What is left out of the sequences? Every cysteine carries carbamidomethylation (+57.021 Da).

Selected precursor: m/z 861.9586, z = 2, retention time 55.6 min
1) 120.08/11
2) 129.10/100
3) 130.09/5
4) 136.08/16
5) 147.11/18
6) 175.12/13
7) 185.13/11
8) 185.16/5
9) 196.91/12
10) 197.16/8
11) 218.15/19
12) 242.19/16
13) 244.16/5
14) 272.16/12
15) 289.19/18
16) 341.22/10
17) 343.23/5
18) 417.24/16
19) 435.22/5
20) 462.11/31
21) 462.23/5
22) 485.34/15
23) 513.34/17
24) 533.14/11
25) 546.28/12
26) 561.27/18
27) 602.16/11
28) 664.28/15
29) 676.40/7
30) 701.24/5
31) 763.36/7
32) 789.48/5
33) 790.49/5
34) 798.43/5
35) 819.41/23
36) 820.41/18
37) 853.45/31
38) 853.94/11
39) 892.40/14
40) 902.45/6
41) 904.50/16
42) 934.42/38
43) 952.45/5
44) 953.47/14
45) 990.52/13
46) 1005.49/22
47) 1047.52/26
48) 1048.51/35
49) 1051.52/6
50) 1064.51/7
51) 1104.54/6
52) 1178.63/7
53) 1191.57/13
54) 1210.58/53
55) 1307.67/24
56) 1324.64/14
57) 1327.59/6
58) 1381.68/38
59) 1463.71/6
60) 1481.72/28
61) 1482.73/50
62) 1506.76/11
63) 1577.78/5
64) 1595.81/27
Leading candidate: KLTGLYLDCLEQAAK, 99%
PTMs: only the fixed ones | Mass error: +0.3 ppm | Backbone bonds with an ion: 11 of 14 | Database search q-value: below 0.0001 | Protein match: Fatty acid synthase subunit alpha (SMACR_00841, A0A8S8ZM27) | Protein positions: 181-195 | Precursor neutral mass: 1721.903 Da | Order not fixed by the main ion series: K1-L2, G4-L5, C9-L10
What each peak is:
1) 120.08/11 "unknown"
2) 129.10/100 "y1-H2O"
3) 130.09/5 "y1-NH3"
4) 136.08/16 "imm(Y)"
5) 147.11/18 "y1"
6) 175.12/13 "unknown"
7) 185.13/11 "unknown"
8) 185.16/5 "unknown"
9) 196.91/12 "unknown"
10) 197.16/8 "unknown"
11) 218.15/19 "y2"
12) 242.19/16 "b2"
13) 244.16/5 "unknown"
14) 272.16/12 "y3-NH3"
15) 289.19/18 "y3"
16) 341.22/10 "unknown"
17) 343.23/5 "b3"
18) 417.24/16 "y4"
19) 435.22/5 "internal TGLY"
20) 462.11/31 "unknown"
21) 462.23/5 "unknown"
22) 485.34/15 "a5"
23) 513.34/17 "b5"
24) 533.14/11 "unknown"
25) 546.28/12 "y5"
26) 561.27/18 "unknown"
27) 602.16/11 "unknown"
28) 664.28/15 "unknown"
29) 676.40/7 "b6"
30) 701.24/5 "unknown"
31) 763.36/7 "unknown"
32) 789.48/5 "b7"
33) 790.49/5 "unknown"
34) 798.43/5 "unknown"
35) 819.41/23 "y7"
36) 820.41/18 "unknown"
37) 853.45/31 "precursor-NH3^2+"
38) 853.94/11 "unknown"
39) 892.40/14 "unknown"
40) 902.45/6 "unknown"
41) 904.50/16 "b8"
42) 934.42/38 "y8"
43) 952.45/5 "unknown"
44) 953.47/14 "unknown"
45) 990.52/13 "unknown"
46) 1005.49/22 "unknown"
47) 1047.52/26 "y9"
48) 1048.51/35 "unknown"
49) 1051.52/6 "unknown"
50) 1064.51/7 "unknown"
51) 1104.54/6 "unknown"
52) 1178.63/7 "unknown"
53) 1191.57/13 "unknown"
54) 1210.58/53 "y10"
55) 1307.67/24 "unknown"
56) 1324.64/14 "unknown"
57) 1327.59/6 "unknown"
58) 1381.68/38 "unknown"
59) 1463.71/6 "y13-H2O"
60) 1481.72/28 "y13"
61) 1482.73/50 "y13 M+1"
62) 1506.76/11 "unknown"
63) 1577.78/5 "y14-NH3"
64) 1595.81/27 "unknown"

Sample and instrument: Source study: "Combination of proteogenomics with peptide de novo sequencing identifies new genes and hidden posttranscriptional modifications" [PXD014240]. Sample from Sordaria macrospora. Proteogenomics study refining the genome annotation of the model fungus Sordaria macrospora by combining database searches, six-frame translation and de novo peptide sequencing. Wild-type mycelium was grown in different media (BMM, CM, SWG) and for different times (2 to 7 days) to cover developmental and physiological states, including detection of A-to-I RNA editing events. Conditions of this sample: strain: R19027 (wild type); genotype: wild type; genome: PRJNA391581; material: mycelium; time: 7 days; medium: BMM liquid medium; method: trypsin digestion, pH 8. Proteins were subjected to digestion with trypsin.